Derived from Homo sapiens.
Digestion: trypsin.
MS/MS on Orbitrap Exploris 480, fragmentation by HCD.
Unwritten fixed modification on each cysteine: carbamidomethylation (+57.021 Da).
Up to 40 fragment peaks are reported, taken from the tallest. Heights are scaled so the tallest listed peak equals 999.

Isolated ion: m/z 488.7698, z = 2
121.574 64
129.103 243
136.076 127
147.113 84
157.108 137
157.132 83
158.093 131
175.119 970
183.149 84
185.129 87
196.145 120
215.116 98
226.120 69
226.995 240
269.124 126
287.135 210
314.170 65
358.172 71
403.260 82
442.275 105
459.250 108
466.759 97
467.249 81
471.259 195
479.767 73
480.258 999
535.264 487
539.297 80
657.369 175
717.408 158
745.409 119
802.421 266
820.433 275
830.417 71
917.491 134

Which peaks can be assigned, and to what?
mz,ion
175.119,y(1)+
442.275,y(4)+
657.369,y(6)+
820.433,y(7)+
535.264,b(4)+
802.421,b(7)+
157.108,y(1)-H2O+
158.093,y(1)-NH3+
215.116,y(2)-NH3+
539.297,y(5)-NH3+
479.767,parent-H2O++
480.258,parent-NH3++
136.076,Y immonium

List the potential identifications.
RYTNPIGR 99%

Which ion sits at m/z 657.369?
At m/z 657.369: y(6)+, corresponding to the last 6 residues (TNPIGR), charge 1+.

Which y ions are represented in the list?
y1, y4, y6 and y7.